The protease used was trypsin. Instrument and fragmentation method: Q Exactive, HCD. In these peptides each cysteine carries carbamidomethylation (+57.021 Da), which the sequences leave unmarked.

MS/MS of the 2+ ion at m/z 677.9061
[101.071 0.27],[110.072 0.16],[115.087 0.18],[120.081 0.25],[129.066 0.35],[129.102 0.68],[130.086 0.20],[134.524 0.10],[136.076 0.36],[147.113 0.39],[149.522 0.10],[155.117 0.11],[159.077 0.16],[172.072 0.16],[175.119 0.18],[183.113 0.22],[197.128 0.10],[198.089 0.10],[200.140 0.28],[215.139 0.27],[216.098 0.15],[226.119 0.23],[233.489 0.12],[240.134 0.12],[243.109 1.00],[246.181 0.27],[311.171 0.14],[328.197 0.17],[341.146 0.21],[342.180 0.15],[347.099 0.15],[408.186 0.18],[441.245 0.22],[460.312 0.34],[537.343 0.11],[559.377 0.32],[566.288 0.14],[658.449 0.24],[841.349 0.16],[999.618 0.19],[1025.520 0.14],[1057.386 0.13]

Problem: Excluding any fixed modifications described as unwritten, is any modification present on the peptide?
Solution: Nope.

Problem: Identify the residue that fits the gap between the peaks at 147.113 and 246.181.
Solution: Between the peaks lies a gap of 99.068, matching valine (V), for which the residue mass is 99.068.

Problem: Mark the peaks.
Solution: y1 +K 147.113 | y2 +V 246.181 | y4 +TI 460.312 | y5 +V 559.377 | y6 +V 658.449 | y9 +NQV 999.618 | b2 +AG 129.066 | b3 +N 243.109 | y1-H2O 129.102 | y1-NH3 130.086 | a2 101.071 | int NIN 342.180 | int NQVV 441.245

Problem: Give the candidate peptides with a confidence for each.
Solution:
1) AGNINQVVVTIVK (0.99)